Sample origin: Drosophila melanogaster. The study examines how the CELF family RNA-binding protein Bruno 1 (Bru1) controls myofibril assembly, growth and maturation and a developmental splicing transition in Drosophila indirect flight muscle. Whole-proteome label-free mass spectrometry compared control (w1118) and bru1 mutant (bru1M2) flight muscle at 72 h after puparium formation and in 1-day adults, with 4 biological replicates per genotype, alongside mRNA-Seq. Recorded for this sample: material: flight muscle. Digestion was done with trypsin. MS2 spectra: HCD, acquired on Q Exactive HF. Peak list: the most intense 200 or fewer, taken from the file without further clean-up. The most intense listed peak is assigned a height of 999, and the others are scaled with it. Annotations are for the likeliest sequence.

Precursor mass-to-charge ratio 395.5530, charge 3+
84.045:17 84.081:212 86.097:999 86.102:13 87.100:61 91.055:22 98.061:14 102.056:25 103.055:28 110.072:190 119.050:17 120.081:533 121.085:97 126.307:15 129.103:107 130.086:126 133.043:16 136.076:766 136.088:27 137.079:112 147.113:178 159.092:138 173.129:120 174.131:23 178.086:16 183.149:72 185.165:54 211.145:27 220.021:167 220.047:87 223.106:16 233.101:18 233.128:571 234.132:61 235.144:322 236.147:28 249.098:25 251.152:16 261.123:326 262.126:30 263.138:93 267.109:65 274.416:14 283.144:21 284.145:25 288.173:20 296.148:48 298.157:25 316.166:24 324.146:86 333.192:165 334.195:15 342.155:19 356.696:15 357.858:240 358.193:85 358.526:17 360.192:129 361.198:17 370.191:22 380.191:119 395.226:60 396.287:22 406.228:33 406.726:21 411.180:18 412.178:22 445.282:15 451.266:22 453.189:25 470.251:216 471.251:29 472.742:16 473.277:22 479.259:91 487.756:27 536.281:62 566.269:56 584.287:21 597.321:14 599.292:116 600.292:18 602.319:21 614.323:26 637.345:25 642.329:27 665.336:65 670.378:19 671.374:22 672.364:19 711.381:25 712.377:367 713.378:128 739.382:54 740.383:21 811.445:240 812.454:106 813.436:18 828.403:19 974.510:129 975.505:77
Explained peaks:
y1	147.113
y2	333.192
y3	470.251
y4	599.292
y5	712.377
y5(2+)	356.696
y6	811.445
y6(2+)	406.228
y7	974.510
y7(2+)	487.756
y8(2+)	536.281
y8(3+)	357.858
b2	211.145
b4	473.277
y1-18	129.103
y1-17	130.086
y2-17	316.166
a2	183.149
a4	445.282
int(PY-28)	233.128
int(YV-28)	235.144
int(EH-18)	249.098
int(PY)	261.123
int(YV)	263.138
int(EH)	267.109
int(HW-28)	296.148
int(HW)	324.146
int(PYV)	360.192
int(LEH)	380.191
int(EHW)	453.189
int(VLEH)	479.259
int(LEHW)	566.269
int(PYVLE)	602.319
int(PYVLEH)	739.382
E-18 immonium	84.045
K-17 immonium	84.081
L/I immonium	86.097
E immonium	102.056
H immonium	110.072
Y immonium	136.076
W immonium	159.092
L/I immonium+i	87.100
Y immonium+i	137.079
int(PY-28)+i	234.132
int(YV-28)+i	236.147
int(PY)+i	262.126
y2+i	334.195
y8(3+)+i	358.193
y8(3+)+2i	358.526
int(PYV)+i	361.198
y6(2+)+i	406.726
y3+i	471.251
y4+i	600.292
y5+i	713.378
int(PYVLEH)+i	740.383
y6+i	812.454
y7+i	975.505
Suggested sequence: LPYVLEHWK
ID confidence: 99%
Chemical formula: C59H85N13O13 | Calculated monoisotopic mass: 1183.6390 Da | Matched intensity: 80% | Source protein: Large ribosomal subunit protein bL9m (mRpL9, Q9VF89) | Species: Drosophila melanogaster | Residues whose order the peaks leave open: none